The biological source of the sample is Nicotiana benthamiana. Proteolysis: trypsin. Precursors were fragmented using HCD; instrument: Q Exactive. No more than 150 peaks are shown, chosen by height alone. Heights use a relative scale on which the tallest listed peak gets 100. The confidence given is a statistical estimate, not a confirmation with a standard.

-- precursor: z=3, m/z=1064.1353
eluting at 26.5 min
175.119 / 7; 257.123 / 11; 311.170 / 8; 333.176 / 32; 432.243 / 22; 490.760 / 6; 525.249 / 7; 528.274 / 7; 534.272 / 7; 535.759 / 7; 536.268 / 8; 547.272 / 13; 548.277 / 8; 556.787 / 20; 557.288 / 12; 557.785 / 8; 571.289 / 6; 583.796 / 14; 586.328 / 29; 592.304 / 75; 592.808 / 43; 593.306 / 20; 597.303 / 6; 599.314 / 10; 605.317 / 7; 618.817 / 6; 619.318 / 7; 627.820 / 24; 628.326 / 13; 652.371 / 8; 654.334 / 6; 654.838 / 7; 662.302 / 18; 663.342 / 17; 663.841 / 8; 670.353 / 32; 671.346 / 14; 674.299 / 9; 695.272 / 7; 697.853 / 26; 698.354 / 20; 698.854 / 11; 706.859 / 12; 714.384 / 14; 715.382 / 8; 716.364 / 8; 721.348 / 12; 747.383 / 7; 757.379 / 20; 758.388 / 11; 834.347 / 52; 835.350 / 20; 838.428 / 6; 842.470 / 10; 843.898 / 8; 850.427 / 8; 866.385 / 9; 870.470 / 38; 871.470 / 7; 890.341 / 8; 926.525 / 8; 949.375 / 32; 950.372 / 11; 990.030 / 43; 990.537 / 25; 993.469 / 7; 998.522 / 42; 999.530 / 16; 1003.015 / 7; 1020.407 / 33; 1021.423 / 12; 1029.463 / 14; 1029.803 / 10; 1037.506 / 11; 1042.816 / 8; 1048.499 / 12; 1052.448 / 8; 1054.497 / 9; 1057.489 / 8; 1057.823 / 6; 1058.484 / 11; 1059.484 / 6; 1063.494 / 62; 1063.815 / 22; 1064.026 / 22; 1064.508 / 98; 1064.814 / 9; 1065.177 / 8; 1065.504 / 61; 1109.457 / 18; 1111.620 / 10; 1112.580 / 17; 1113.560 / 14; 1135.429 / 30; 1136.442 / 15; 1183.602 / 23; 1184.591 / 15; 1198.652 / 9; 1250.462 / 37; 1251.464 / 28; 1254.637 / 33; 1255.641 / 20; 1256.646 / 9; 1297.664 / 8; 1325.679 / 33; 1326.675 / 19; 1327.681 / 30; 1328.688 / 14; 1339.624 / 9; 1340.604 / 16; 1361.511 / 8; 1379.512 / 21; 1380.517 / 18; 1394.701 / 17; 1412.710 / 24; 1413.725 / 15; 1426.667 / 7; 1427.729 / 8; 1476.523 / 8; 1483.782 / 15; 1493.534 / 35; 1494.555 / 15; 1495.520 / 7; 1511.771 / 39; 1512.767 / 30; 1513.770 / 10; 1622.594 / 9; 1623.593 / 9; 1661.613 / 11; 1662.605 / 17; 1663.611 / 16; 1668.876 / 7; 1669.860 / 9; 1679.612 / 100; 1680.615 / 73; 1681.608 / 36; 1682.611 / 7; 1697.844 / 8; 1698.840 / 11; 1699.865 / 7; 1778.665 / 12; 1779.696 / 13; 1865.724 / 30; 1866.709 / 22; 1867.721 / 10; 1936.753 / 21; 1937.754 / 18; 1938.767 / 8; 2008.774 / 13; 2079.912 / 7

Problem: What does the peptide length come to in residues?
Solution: Peptide length = 31 residues.

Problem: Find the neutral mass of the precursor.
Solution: 3189.384 Da, found by subtracting 1.00728 from the m/z and multiplying the difference by 3.

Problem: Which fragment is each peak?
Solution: y16 1679.61 | b11++ 592.30 | y16 isotope 1680.62 | y8 834.35 | b11++ isotope 592.81 | b9 998.52 | b15 1511.77 | b8 870.47 | y12 1250.46 | y16 2nd isotope 1681.61 | y14 1493.53 | b12 1254.64 | b13 1325.68 | y10 1020.41 | y9 949.38 | b6 670.35 | y3 333.18 | b13 2nd isotope 1327.68 | y18 1865.72 | b15 isotope 1512.77 | y11 1135.43 | y12 isotope 1251.46 | b14-H2O++ 697.85 | b12++ 627.82 | b14 1412.71 | b11 1183.60 | y4 432.24 | y13 1379.51 | y19 1936.75 | b7 757.38 | y8 isotope 835.35 | b11++ 2nd isotope 593.31 | b14-H2O++ isotope 698.35 | b12 isotope 1255.64 | b10++ 556.79 | b13 isotope 1326.68 | y6 662.30 | y13 isotope 1380.52 | y19 isotope 1937.75 | y16-NH3 1662.61 | b13++ 663.34 | b10 1112.58 | b14-H2O 1394.70 | y16-NH3 isotope 1663.61 | b9 isotope 999.53 | a15 1483.78 | b14 isotope 1413.73 | y11 isotope 1136.44 | b11-NH3++ 583.80 | b13 3rd isotope 1328.69 | b12++ isotope 628.33 | y5 547.27 | y17 1778.67 | b10++ isotope 557.29 | b14++ 706.86 | b14-H2O++ 2nd isotope 698.85 | y9 isotope 950.37 | b17 isotope 1698.84 | y16-H2O 1661.61 | int. NAA 257.12 | b7 isotope 758.39 | b5 599.31 | a8 842.47 | b15 2nd isotope 1513.77 | y15 isotope 1623.59 | y15 1622.59 | b12 2nd isotope 1256.65 | y14-NH3 1476.52 | b17 1697.84 | b13++ isotope 663.84 | y19 2nd isotope 1938.77 | b10++ 2nd isotope 557.79 | y5 isotope 548.28 | y13-H2O 1361.51 | y16 3rd isotope 1682.61 | b15-H2O++ 747.38 | b4 528.27 | b12-NH3++ 619.32 | b13-NH3++ 654.84 | b8 isotope 871.47 | b12-H2O++ 618.82 | b9-H2O++ 490.76 | b13-H2O++ 654.33

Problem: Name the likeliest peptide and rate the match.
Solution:
- LREEAASLQNAAASVGENEDDADGDDDVGEK - 99%

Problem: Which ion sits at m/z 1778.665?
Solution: Ion: y17. m/z: 1778.665. Corresponds to the last 17 residues (VGENEDDADGDDDVGEK), charge 1+.